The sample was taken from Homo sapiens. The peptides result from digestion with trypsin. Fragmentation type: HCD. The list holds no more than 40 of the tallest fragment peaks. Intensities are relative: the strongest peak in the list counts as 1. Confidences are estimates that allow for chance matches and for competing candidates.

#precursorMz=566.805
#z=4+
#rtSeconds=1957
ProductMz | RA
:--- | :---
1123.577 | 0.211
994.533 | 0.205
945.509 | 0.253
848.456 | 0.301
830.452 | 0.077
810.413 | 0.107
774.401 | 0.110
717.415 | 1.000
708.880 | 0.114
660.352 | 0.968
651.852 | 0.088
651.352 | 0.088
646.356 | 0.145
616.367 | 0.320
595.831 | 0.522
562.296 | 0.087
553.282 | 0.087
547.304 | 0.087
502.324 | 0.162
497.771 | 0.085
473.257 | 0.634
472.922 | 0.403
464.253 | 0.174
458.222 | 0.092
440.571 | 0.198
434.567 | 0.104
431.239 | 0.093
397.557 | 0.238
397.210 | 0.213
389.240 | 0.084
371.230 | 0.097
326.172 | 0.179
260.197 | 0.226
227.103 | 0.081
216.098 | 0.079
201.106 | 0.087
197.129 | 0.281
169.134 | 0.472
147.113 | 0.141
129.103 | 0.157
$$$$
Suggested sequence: PVEAIKRPSPDEPMTNLELK (almost certain, 99%)
Chemical formula: C99H166N26O32S; Intensity explained: 86%; Protein: Cysteine and histidine-rich domain-containing protein 1 (CHORDC1, Q9UHD1); Residues: 102-121; Protein's organism: Homo sapiens; Measured neutral mass: 2263.191 Da
Fragment matches:
mz,ion
129.103,y1-H2O
147.113,y1
169.134,a2
197.129,b2
216.098,internal TN
227.103,internal EP
260.197,y2
326.172,b3
371.230,y3-H2O
389.240,y3
397.210,b4
397.557,b11+++
440.571,b12+++
458.222,internal TNLE
464.253,y8-H2O++
472.922,b13+++
473.257,y8++
502.324,y4
595.831,b11++
616.367,y5
651.352,b12-H2O++
651.852,b12-H2O++ isotope
660.352,b12++
708.880,b13++
717.415,y6
774.401,b14++
830.452,y7-H2O
848.456,y7
945.509,y8